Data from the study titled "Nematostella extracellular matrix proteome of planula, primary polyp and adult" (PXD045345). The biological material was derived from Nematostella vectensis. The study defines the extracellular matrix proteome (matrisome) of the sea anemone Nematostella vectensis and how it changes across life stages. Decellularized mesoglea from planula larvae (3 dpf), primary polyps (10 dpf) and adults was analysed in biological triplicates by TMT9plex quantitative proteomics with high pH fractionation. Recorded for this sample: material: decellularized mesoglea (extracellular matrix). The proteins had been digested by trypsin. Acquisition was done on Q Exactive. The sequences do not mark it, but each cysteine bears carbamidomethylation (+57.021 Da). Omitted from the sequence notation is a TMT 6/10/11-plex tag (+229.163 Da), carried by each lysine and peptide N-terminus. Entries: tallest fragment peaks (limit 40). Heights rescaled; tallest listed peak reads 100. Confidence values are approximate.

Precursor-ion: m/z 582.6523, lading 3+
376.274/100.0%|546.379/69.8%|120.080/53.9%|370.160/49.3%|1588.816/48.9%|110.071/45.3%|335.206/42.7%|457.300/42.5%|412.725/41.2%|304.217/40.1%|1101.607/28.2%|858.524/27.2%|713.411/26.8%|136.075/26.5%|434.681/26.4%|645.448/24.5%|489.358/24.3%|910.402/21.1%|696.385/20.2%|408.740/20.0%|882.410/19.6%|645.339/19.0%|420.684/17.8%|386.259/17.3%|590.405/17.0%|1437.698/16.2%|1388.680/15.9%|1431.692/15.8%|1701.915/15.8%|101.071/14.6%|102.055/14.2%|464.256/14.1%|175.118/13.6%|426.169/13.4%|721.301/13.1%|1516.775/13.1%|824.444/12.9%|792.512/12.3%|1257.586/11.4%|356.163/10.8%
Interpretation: TNAENEFVTIK with a sodium ion in place of a proton (+21.982 Da) (unlocalised) (high, 90%)
From protein: Keratin, type II cytoskeletal 1 (KRT1, P04264)
Species: Homo sapiens
Neutral mass: 1744.935 Da
Interpreted peaks:
* 376.274 = y1
* 489.358 = y2
* 590.405 = y3
* 1101.607 = y7
* 645.339 = b4
* 910.402 = b6
* 1257.586 = b9
* 882.410 = a6
* 102.055 = Imm-E
* 120.080 = Imm-F